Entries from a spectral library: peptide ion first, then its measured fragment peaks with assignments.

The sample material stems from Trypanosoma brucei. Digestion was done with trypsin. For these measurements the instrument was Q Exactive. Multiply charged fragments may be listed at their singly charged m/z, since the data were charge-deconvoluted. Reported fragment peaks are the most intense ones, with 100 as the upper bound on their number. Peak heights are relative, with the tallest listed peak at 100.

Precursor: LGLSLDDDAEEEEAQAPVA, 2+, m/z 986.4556
> 628.341 100
> 286.177 80 y3
> 197.129 59
> 169.134 58
> 303.178 43
> 741.426 31
> 840.496 29
> 129.103 19
> 954.579 14
> 102.056 13 E immonium
> 357.213 11 y4
> 175.119 11
> 953.590 11
> 169.098 10
> 136.076 10
> 120.081 9
> 185.165 8
> 268.166 8 y3-H2O
> 189.123 8 y2
> 200.103 7
> 213.160 7
> 101.072 7 Q immonium
> 1971.994 7
> 244.093 6
> 259.093 6
> 585.836 5
> 357.251 5
> 709.405 4
> 110.072 4
> 1287.562 4 b12
> 934.535 4
> 1158.517 3 b11
> 900.419 3
> 215.140 3
> 141.103 3
> 201.087 3
> 743.413 3
> 829.396 3 b8
> 1029.482 2 b10
> 957.818 2
> 855.395 2
> 201.125 2
> 183.149 2
> 371.228 2 b4
> 226.119 2
> 389.182 2
> 185.129 2
> 304.161 2
> 116.070 2
> 171.114 2 b2
> 901.444 2
> 384.202 2
> 155.082 2
> 129.066 2
> 187.071 2
> 418.200 2
> 1127.520 2
> 789.282 2
> 159.091 1
> 1271.094 1
> 988.397 1
> 450.322 1
> 828.330 1
> 698.295 1
> 353.218 1 b4-H2O
> 326.172 1
> 144.724 1
> 769.334 1
> 808.407 1
> 237.135 1
> 1065.502 1
> 1118.997 1
> 644.281 1
> 233.129 1
> 611.314 1
> 329.143 1
> 141.066 1
> 244.166 1
> 227.102 1
> 172.108 1
> 722.276 1
> 237.088 1
> 159.077 1
> 216.099 1
> 175.133 1
> 130.087 1
> 147.112 1
> 213.087 1
> 588.210 1
ID confidence: 0.99

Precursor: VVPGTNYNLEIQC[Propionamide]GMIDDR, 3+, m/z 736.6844
> 136.076 100 Y immonium
> 1003.553 84
> 880.365 79 y7
> 706.319 76 y6
> 889.406 57
> 290.146 55 y2
> 1151.626 53
> 171.149 52 a2
> 632.374 52
> 519.292 48
> 320.160 38
> 175.119 32 y1
> 1008.422 30 y8
> 760.360 30
> 120.081 24
> 647.278 23 int(PGTNYN)
> 866.349 23
> 405.173 23 y3
> 199.144 23 b2
> 518.258 21 y4
> 1121.508 21 y9
> 947.536 20
> 630.252 20
> 1005.571 18
> 533.236 17 int(PGTNY)
> 732.455 17
> 872.382 16
> 991.395 16 y8-NH3
> 1002.490 15
> 649.295 15 y5
> 731.446 15
> 439.236 14
> 860.505 14
> 283.145 14
> 102.056 14 E immonium
> 743.338 13
> 319.173 12
> 101.072 12 Q immonium
> 370.174 12 int(PGTN)
> 372.166 12
> 994.408 12
> 990.414 12 y8-H2O
> 147.059 11
> 242.150 10
> 1250.553 10 y10
> 432.257 9
> 946.536 9
> 859.507 9
> 1087.547 9 b10
> 104.053 8 M immonium
> 1130.548 8
> 324.144 8
> 505.242 8 int(NYNL)
> 275.140 7
> 903.451 7
> 986.542 7
> 1107.493 7
> 129.103 7
> 976.404 6
> 243.133 6
> 871.396 6
> 273.119 6 y2-NH3
> 232.141 6
> 602.343 6
> 130.032 6
> 368.160 6
> 740.337 5
> 715.343 5
> 226.061 5
> 516.210 5
> 977.383 5
> 660.350 5
> 1452.771 5
> 725.317 5
> 228.135 5
> 1314.684 5
> 998.454 5
> 197.129 5
> 425.183 4
> 722.329 4
> 215.139 4
> 1005.958 4
> 846.425 4
> 460.231 4
> 1470.782 4
> 256.129 4 int(PGT)
> 279.095 4
> 225.124 4
> 159.092 4
> 157.097 4
> 311.140 4
> 104.017 4
> 1371.710 4
> 221.128 4
> 854.377 4
> 1705.798 4
> 602.259 4
> 343.106 4
> 131.118 4
> 733.380 3
ID confidence: 0.90